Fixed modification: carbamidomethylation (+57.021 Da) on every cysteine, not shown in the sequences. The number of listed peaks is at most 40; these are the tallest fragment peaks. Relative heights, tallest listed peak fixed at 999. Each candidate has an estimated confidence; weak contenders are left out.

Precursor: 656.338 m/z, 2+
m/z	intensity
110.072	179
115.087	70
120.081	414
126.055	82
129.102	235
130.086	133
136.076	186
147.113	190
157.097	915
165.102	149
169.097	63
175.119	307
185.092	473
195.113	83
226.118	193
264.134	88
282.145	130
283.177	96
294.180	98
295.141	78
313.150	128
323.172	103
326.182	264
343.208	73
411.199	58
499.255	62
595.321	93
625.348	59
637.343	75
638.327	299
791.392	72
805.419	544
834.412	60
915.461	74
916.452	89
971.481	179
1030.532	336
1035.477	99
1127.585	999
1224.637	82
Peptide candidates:
- SPPPQPQNATFK (confidence 0.99)
Modified residues: none | Formula: C59H90N16O18 | Calculated monoisotopic mass: 1310.6619 Da | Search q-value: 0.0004 | Order taken from the database: P4-Q5, P6-T10
Annotated peaks:
  147.11 y(1)
  294.18 y(2)
  805.42 y(7)
  1030.53 y(9)
  1127.59 y(10)
  1224.64 y(11)
  185.09 b(2)
  282.15 b(3)
  129.10 y(1)-H2O
  130.09 y(1)-NH3
  915.46 y(8)-H2O
  916.45 y(8)-NH3
  264.13 b(3)-H2O
  157.10 a(2)
  195.11 PP internal
  226.12 PQ internal
  323.17 PPQ internal
  411.20 PQNA internal
  120.08 immonium F

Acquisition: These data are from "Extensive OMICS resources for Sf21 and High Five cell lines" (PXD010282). Species listed for the study: Spodoptera frugiperda and Trichoplusia ni. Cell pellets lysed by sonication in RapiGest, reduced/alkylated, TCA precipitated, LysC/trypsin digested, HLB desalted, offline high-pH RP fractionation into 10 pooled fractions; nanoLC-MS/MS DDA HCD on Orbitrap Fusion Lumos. Proteins were cut into peptides with trypsin. Note that fragments of known charge are reported as if singly charged.